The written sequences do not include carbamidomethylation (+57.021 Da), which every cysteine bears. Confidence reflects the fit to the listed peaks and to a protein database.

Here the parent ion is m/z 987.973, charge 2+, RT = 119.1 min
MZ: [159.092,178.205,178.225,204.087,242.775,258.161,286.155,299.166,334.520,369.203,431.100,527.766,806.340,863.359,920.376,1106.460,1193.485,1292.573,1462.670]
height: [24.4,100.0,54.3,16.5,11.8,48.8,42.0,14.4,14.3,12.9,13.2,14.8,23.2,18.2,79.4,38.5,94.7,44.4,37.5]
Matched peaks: [(806.340, "y7"), (863.359, "y8 +G"), (920.376, "y9 +G"), (1106.460, "y10 +W"), (1193.485, "y11 +S"), (1292.573, "y12 +V"), (1462.670, "y14 +GL"), (286.155, "b2 +WV"), (258.161, "a2"), (159.092, "immonium W")]
Match: WVVQGLVSWGGPEECGSK
Match probability: 90%
PTMs: only the fixed ones; Chemical formula: C88H131N23O27S; Intensity explained: 64%; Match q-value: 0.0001; Neutral mass: 1973.931 Da; Residues whose order the peaks leave open: W1-V2, V3-Q4, G5-L6, P12-K18

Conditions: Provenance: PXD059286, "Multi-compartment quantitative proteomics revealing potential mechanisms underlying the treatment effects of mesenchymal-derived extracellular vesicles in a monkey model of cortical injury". Sample: Macaca mulatta. Experimental condition: material: depleted plasma; health: cortical injury of primary motor cortex; time: 14 days after injury (before second infusion). Digestion was done with trypsin. Data were collected with HCD fragmentation on Orbitrap Fusion Lumos.